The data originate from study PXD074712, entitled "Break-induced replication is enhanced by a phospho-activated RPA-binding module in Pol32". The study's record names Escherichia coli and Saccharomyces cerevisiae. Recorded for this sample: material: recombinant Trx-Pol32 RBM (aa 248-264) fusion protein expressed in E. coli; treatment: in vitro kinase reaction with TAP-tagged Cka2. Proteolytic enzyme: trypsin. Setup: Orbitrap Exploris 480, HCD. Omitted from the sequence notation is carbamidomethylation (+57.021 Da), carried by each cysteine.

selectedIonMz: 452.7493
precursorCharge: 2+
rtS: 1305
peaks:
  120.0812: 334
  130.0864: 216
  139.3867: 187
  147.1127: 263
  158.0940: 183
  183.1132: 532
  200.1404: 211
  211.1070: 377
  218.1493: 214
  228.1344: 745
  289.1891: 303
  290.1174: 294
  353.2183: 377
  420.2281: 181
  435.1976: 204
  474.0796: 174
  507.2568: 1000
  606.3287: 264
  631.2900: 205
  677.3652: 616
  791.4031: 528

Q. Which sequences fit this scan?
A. LNAVSMAAK 0.99

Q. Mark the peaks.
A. y1 at 147.1127, y2 at 218.1493, y3 at 289.1891, y4 at 420.2281, y5 at 507.2568, y6 at 606.3287, y7 at 677.3652, y8 at 791.4031, b2 at 228.1344, y1-NH3 at 130.0864, b2-NH3 at 211.1070, a2 at 200.1404, internal-SMA at 290.1174